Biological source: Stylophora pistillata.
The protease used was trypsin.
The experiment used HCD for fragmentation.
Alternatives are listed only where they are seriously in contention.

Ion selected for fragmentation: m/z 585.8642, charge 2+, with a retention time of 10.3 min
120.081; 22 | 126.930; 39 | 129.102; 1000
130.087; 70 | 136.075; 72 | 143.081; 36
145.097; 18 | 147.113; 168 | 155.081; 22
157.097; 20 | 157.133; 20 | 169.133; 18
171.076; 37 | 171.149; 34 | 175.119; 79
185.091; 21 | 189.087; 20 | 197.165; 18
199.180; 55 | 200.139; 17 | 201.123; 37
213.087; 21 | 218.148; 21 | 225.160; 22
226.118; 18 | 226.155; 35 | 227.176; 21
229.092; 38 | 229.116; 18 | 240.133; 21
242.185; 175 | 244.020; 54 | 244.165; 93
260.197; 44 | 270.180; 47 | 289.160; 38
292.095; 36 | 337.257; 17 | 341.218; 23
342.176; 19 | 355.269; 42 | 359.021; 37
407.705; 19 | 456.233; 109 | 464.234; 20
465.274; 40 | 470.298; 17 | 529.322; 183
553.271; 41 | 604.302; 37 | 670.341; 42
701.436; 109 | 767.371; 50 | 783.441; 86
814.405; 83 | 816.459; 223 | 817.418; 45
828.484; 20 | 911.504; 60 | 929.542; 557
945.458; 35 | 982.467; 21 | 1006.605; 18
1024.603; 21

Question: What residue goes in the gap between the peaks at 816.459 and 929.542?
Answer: The difference is 113.083, which corresponds to leucine or isoleucine (L/I), residue mass 113.084.

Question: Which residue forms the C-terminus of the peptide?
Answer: Lysine, i.e. K.

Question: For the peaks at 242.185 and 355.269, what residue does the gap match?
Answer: Measured gap 113.084 versus residue mass 113.084: a match to leucine or isoleucine (L/I).

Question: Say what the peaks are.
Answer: 129.102 is y1-H2O | 130.087 is y1-NH3 | 147.113 is y1 | 225.160 is b2-NH3 | 242.185 is b2 | 260.197 is y2 | 337.257 is b3-H2O | 355.269 is b3 | 465.274 is y8²⁺ | 470.298 is b4 | 529.322 is y9²⁺ | 701.436 is y6 | 783.441 is b7 | 816.459 is y7 | 929.542 is y8 | 1006.605 is b9-H2O | 1024.603 is b9

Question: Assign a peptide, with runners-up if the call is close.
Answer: LKLDAQNKLK, probability 0.99

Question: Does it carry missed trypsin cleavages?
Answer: The chain stayed uncut after K2 and K8, which makes 2.